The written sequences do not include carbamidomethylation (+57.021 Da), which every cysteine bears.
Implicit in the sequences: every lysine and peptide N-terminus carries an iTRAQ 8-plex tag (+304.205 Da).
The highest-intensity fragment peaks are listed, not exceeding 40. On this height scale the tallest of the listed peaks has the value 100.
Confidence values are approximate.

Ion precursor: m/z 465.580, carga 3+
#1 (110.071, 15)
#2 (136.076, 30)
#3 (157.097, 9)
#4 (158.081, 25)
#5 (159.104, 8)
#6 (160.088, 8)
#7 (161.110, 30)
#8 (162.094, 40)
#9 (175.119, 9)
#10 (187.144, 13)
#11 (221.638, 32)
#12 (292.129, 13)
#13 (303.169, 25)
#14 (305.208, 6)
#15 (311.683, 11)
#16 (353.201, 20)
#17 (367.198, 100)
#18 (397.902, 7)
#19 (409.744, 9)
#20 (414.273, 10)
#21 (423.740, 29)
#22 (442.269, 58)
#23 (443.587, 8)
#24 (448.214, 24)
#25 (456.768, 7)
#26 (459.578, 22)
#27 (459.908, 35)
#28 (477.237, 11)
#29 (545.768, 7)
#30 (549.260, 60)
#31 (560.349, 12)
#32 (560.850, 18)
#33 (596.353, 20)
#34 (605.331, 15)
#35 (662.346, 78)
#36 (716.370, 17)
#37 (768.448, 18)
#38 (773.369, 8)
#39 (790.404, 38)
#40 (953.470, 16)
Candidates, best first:
* HYQLTGSER 99%
Mods: only the fixed ones
Formula: C53[13C]7H95N18[15N]O19
Backbone bonds with an ion: 6 of 8
Source protein: Glutamate synthase subunit alpha (PTTT1_LOCUS3076, A0A8J9RYG8)
Protein positions: 472-480
Protein's organism: Phaeodactylum tricornutum
Measured neutral mass: 1393.718 Da
Residues the ladder does not order: G6-E8
Explained peaks:
y1 175.119
y4 448.214
y5 549.260
y6 662.346
y7 790.404
y8 953.470
y8++ 477.237
b1 442.269
b1++ 221.638
b2 605.331
b2++ 303.169
b3++ 367.198
b4++ 423.740
y7-NH3 773.369
b3-NH3 716.370
a1 414.273
parent-H2O+++ 459.578
parent-NH3+++ 459.908
internal YQ 292.129
immonium H 110.071
immonium Y 136.076

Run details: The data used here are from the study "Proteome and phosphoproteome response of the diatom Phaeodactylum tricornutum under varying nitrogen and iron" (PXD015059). The material is from Phaeodactylum tricornutum. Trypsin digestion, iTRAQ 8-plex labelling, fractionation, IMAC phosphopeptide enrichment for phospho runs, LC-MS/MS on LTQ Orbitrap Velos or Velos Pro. Recorded for this sample: material: cells. Digest: trypsin. Acquisition instrument: LTQ Orbitrap Velos.